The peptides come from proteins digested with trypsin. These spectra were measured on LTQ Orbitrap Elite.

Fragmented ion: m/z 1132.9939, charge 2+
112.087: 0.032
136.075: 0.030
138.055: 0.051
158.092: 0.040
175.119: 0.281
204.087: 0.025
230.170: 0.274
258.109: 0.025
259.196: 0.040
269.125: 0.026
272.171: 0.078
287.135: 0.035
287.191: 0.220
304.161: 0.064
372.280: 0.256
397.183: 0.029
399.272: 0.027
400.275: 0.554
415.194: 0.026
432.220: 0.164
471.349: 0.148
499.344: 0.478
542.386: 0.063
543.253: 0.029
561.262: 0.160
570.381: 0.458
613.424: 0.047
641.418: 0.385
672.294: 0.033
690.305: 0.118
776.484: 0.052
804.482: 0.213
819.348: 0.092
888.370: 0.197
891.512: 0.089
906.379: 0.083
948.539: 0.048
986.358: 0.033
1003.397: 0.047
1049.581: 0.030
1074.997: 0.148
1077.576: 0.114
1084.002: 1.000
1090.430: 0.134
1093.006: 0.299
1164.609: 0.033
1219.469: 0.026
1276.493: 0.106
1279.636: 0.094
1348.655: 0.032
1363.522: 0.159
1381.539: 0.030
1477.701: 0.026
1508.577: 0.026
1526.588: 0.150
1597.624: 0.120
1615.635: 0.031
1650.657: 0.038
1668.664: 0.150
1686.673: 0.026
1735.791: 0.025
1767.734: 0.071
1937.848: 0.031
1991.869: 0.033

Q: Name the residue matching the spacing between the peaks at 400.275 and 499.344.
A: Gap 99.069: valine (V), residue mass 99.068.

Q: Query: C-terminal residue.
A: That is arginine (R).

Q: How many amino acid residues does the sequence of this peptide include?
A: Peptide length = 18 residues.

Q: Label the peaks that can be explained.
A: [(175.119, "y1+ +R"), (304.161, "y2+ +E"), (432.220, "y3+ +Q"), (561.262, "y4+ +E"), (690.305, "y5+ +E"), (819.348, "y6+ +E"), (287.191, "b1+ +[TMT6plex]-G"), (400.275, "b2+ +L"), (499.344, "b3+ +V"), (570.381, "b4+ +A"), (641.418, "b5+ +A"), (804.482, "b6+ +Y"), (891.512, "b7+ +S"), (948.539, "b8+ +G"), (1077.576, "b9+ +E"), (1164.609, "b10+ +S"), (1279.636, "b11+ +D"), (158.092, "y1-NH3+"), (287.135, "y2-NH3+"), (415.194, "y3-NH3+"), (543.253, "y4-H2O+"), (672.294, "y5-H2O+"), (888.370, "y7-H3PO4+"), (1003.397, "y8-H3PO4+"), (1090.430, "y9-H3PO4+"), (1219.469, "y10-H3PO4+"), (1276.493, "y11-H3PO4+"), (1363.522, "y12-H3PO4+"), (1526.588, "y13-H3PO4+"), (1597.624, "y14-H3PO4+"), (1668.664, "y15-H3PO4+"), (1767.734, "y16-H3PO4+"), (1348.655, "b12-H3PO4+"), (1477.701, "b13-H3PO4+"), (1735.791, "b15-H3PO4+"), (259.196, "a1+"), (372.280, "a2+"), (471.349, "a3+"), (542.386, "a4+"), (613.424, "a5+"), (776.484, "a6+"), (1049.581, "a9+"), (1084.002, "prec-H3PO4++"), (258.109, "internal EQ"), (112.087, "imm(R-NH3)"), (136.075, "imm(Y)"), (230.170, "whole tag")]

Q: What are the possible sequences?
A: {"[TMT6plex]-GLVAAYSGESDS[Phospho]EEEQER": "confident, 99%"}